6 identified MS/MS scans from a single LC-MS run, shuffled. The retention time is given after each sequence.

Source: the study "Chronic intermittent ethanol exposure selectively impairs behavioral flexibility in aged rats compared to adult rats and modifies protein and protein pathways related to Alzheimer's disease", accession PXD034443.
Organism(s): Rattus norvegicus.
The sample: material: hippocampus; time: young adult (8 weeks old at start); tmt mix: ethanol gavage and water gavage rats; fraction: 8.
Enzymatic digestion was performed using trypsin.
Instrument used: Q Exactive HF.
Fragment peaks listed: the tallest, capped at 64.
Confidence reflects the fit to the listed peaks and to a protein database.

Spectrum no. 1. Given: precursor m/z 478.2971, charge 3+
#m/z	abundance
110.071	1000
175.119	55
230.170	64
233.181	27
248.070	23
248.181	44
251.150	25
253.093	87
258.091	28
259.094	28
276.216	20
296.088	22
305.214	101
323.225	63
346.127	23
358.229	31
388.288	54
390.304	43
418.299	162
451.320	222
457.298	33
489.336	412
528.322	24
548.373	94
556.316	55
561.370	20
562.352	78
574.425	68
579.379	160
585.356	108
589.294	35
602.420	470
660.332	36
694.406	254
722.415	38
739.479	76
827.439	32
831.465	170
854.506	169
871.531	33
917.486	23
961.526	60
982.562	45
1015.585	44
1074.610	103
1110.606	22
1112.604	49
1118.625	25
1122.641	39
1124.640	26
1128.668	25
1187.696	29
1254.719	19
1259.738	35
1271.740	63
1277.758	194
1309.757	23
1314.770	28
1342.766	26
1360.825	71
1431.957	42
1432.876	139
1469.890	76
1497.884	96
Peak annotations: H immonium = 110.071 | int LH = 251.150 | int HN(deam) = 253.093 | cleaved tag = 305.214 | a1 = 390.304 | b1 = 418.299 | y1 = 451.320 | b2 = 489.336 | y2-H2O = 561.370 | y2-NH3 = 562.352 | a3 = 574.425 | y2 = 579.379 | b3 = 602.420 | y3 = 694.406 | b4 = 739.479 | y4 = 831.465 | b5 = 854.506 | b6 = 982.562 | y6 = 1015.585 | prec = 1432.876
Suggested sequence: (tmtpro)-IALHN(deam)QK(tmtpro)
Estimated confidence: 0.99
Not ruled out: none close
tR = 44.3 min

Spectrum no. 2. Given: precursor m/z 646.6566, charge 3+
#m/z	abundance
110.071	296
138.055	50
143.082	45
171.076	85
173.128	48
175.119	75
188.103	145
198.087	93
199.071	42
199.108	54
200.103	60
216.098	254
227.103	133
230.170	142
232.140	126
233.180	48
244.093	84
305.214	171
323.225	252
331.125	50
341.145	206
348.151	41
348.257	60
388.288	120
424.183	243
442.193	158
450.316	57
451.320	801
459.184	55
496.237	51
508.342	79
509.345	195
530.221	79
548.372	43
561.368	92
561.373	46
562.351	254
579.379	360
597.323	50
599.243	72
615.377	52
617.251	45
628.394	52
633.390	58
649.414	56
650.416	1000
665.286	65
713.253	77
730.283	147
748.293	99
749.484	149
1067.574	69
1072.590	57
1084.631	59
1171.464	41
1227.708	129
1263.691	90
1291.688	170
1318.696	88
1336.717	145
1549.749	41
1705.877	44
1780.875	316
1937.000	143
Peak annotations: a2 = 188.103 | b2-H2O = 198.087 | b2-NH3 = 199.071 | int PE-CO = 199.108 | int QA = 200.103 | b2 = 216.098 | int PE = 227.103 | int DQ = 244.093 | cleaved tag = 305.214 | b3 = 331.125 | int PEN = 341.145 | int PENT = 442.193 | y1 = 451.320 | b4 = 459.184 | b5 = 530.221 | y2-H2O = 561.368 | y2-NH3 = 562.351 | y2 = 579.379 | b6-H2O = 599.243 | b6 = 617.251 | y3-NH3 = 633.390 | y3 = 650.416 | b7-H2O = 730.283 | b7 = 748.293 | y4 = 749.484 | b11-H2O = 1171.464
Suggested sequence: NTDQASMPENTVAQK(tmtpro)
Estimated confidence: 0.99
Not ruled out: none close
tR = 45.0 min

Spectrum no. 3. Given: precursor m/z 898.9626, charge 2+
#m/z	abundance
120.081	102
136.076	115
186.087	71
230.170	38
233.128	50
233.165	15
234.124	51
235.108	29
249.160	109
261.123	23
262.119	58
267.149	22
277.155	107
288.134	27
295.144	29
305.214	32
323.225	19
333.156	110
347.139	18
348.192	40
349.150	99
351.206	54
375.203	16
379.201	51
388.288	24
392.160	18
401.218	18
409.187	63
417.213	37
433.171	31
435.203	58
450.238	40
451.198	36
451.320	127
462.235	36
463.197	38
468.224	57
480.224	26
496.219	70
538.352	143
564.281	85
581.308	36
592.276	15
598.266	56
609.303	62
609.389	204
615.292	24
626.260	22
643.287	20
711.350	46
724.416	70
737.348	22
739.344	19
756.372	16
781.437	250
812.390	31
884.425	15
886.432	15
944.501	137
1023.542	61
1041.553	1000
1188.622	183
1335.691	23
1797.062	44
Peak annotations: F immonium = 120.081 | Y immonium = 136.076 | int AN = 186.087 | int PY-CO = 233.128 | int NF-CO = 234.124 | int YA = 235.108 | a2 = 249.160 | int PY = 261.123 | int NF = 262.119 | int FF-CO = 267.149 | b2 = 277.155 | int FF = 295.144 | cleaved tag = 305.214 | int ANF = 333.156 | b3 = 348.192 | int YAN = 349.150 | int NFF = 409.187 | int PYGD = 433.171 | y1 = 451.320 | b4 = 462.235 | int ANFF = 480.224 | int YANF = 496.219 | y2 = 538.352 | a5 = 581.308 | b5-NH3 = 592.276 | b5 = 609.303 | y3 = 609.389 | y4 = 724.416 | b6-NH3 = 739.344 | b6 = 756.372 | y5 = 781.437 | y6 = 944.501 | y7-H2O = 1023.542 | y7 = 1041.553 | y8 = 1188.622 | y9 = 1335.691
Suggested sequence: IYANFFPYGDASK(tmtpro)
Estimated confidence: 0.99
Not ruled out: none close
tR = 86.1 min

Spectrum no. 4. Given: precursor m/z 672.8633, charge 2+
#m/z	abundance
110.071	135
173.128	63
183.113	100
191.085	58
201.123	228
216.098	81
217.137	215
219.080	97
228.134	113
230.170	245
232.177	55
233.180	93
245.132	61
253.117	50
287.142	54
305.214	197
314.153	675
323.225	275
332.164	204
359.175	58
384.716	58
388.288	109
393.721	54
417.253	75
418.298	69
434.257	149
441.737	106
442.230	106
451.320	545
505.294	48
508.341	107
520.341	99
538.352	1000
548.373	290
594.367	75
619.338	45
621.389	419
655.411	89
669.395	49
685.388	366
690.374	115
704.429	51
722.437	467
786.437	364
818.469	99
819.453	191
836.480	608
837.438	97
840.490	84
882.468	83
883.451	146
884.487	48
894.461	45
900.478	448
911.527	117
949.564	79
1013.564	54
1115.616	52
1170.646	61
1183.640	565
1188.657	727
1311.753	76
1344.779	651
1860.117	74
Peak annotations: a2 = 173.128 | b2-H2O = 183.113 | b2 = 201.123 | cleaved tag = 305.214 | b3-H2O = 314.153 | b3 = 332.164 | int MIN = 359.175 | y4-H2O^2 = 384.716 | y4^2 = 393.721 | y5-H2O^2 = 441.737 | y5-NH3^2 = 442.230 | y1 = 451.320 | y2-H2O = 520.341 | y2 = 538.352 | y3-CH4SO = 621.389 | y3 = 685.388 | y4-CH4SO = 722.437 | y4 = 786.437 | y5-CH4SO = 836.480 | y5-H2O = 882.468 | y5-NH3 = 883.451 | y5 = 900.478 | y6-CH4SO = 949.564 | y6 = 1013.564
Suggested sequence: LSMINTM(ox)SK(tmtpro)
Estimated confidence: 0.99
Not ruled out: none close
tR = 51.0 min

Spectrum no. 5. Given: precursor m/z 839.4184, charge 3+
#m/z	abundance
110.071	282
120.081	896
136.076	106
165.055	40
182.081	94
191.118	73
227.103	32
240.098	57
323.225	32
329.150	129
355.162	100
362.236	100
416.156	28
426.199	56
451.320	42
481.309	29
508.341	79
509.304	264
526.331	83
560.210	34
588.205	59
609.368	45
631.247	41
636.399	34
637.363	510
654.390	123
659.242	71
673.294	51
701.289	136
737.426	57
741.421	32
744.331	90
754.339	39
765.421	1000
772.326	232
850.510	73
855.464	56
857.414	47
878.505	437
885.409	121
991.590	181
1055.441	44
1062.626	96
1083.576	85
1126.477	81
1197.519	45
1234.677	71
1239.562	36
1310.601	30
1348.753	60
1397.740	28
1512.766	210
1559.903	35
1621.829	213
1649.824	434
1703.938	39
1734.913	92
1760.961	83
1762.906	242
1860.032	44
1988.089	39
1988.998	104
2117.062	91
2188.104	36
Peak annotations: H immonium = 110.071 | F immonium = 120.081 | Y immonium = 136.076 | y1 = 182.081 | int PE = 227.103 | y2 = 329.150 | int PEQ = 355.162 | b1 = 362.236 | int YDH = 416.156 | int PEQA = 426.199 | a2 = 481.309 | b2 = 509.304 | a3 = 609.368 | b3 = 637.363 | a4 = 737.426 | y6 = 754.339 | b4 = 765.421 | a5 = 850.510 | b5 = 878.505 | b6 = 991.590 | b7 = 1062.626 | b9 = 1234.677 | b10 = 1397.740 | b11 = 1512.766 | a12 = 1621.829 | b12 = 1649.824 | a13 = 1734.913 | b13 = 1762.906 | b15 = 1988.998 | b16 = 2117.062 | b17 = 2188.104
Suggested sequence: (tmtpro)-GFQQILAGDYDHLPEQAFY
Estimated confidence: 0.99
Not ruled out: none close
tR = 103.7 min

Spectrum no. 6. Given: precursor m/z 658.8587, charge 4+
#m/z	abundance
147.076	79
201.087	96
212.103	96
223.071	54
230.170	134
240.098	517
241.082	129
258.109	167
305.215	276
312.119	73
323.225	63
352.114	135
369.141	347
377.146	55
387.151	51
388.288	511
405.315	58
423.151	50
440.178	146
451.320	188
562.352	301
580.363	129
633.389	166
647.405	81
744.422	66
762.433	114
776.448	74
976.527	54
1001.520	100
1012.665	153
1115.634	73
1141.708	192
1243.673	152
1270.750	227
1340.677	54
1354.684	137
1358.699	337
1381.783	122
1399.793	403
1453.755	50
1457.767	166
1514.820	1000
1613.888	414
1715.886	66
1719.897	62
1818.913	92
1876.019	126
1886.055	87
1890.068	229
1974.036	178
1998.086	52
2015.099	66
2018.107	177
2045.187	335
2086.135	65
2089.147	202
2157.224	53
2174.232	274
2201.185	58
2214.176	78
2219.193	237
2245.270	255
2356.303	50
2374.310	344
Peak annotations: int EA = 201.087 | b2-H2O = 240.098 | b2-NH3 = 241.082 | b2 = 258.109 | cleaved tag = 305.215 | b3-H2O = 369.141 | b3 = 387.151 | b4-H2O = 440.178 | y1 = 451.320 | y2-H2O = 562.352 | y2 = 580.363 | int AEK(tmtpro) = 633.389 | int K(tmtpro)VD = 647.405 | int EAEK(tmtpro) = 762.433 | int EK(tmtpro)VD = 776.448 | b6-H2O = 1001.520 | y3 = 1012.665 | y4 = 1141.708 | y13-NH3^2 = 1243.673 | y5 = 1270.750 | y6-H2O = 1381.783 | y6 = 1399.793 | y7 = 1514.820 | y8 = 1613.888 | y10-H2O = 2157.224
Suggested sequence: EQEAEK(tmtpro)VDEEEK(tmtpro)EK(tmtpro)
Estimated confidence: 0.99
Not ruled out: none close
tR = 38.8 min